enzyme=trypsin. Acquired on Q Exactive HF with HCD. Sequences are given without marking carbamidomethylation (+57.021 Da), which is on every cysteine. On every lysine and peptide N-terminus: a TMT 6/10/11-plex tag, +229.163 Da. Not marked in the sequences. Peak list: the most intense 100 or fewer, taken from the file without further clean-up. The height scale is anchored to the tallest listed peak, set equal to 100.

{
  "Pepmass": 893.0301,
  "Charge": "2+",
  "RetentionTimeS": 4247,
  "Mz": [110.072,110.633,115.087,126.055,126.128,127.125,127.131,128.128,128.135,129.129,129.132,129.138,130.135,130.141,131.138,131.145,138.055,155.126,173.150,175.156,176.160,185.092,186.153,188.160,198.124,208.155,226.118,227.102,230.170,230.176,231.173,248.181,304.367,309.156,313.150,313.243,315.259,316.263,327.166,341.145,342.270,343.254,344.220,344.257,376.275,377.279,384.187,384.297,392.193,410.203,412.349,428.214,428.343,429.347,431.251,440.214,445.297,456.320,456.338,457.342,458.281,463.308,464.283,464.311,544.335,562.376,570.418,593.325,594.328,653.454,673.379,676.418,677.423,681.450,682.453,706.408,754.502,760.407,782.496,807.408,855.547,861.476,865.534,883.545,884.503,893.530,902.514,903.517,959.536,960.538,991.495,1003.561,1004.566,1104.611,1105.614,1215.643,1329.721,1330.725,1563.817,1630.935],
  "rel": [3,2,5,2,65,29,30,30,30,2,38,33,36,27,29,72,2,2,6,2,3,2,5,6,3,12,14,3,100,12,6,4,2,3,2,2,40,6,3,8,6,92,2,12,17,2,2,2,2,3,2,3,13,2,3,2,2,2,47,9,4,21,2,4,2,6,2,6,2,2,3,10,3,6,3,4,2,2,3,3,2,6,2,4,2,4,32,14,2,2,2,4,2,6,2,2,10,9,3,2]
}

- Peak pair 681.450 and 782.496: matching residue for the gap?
  Gap: 101.046 | Match: threonine (T) | Residue mass: 101.048

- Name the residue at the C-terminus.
  Lysine, K.

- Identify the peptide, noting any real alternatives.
  LLPQTTPENVSK 99%

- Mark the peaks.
  376.275 y(1) +K, 463.308 y(2) +S, 562.376 y(3) +V, 676.418 y(4) +N, 902.514 y(6) +PE, 1003.561 y(7) +T, 1104.611 y(8) +T, 1329.721 y(10) +PQ, 343.254 b(1) +L, 456.338 b(2) +L, 681.450 b(4) +PQ, 782.496 b(5) +T, 883.545 b(6) +T, 445.297 y(2)-H2O, 1215.643 y(9)-NH3, 865.534 b(6)-H2O, 315.259 a(1), 428.343 a(2), 653.454 a(4), 754.502 a(5), 855.547 a(6), 198.124 internal PQ-CO, 226.118 internal PQ, 227.102 internal PE, 309.156 internal PQT-H2O, 327.166 internal PQT, 341.145 internal PEN, 428.214 internal PQTT, 440.214 internal PENV, 230.170 intact tag, 126.128 reporter ion, 127.125 reporter ion, 127.131 reporter ion, 128.128 reporter ion, 128.135 reporter ion, 129.129 reporter ion, 129.132 reporter ion, 129.138 reporter ion, 130.135 reporter ion, 130.141 reporter ion, 131.138 reporter ion, 131.145 reporter ion, 231.173 intact tag M+1, 316.263 a(1) M+1, 344.257 b(1) M+1, 377.279 y(1) M+1, 429.347 a(2) M+1, 457.342 b(2) M+1, 464.311 y(2) M+1, 677.423 y(4) M+1, 682.453 b(4) M+1, 903.517 y(6) M+1, 1004.566 y(7) M+1, 1105.614 y(8) M+1, 1330.725 y(10) M+1

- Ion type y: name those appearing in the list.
  y1, y2, y3, y4, y6, y7, y8 and y10.

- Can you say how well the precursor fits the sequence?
  The calculated value is m/z 893.0297, and the resulting error is +0.4 ppm.

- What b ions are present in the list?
  b1, b2, b4, b5 and b6.

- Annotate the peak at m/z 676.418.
  The ion y(4) gives the peak at m/z 676.418; it corresponds to the last 4 residues (NVSK), charge 1+.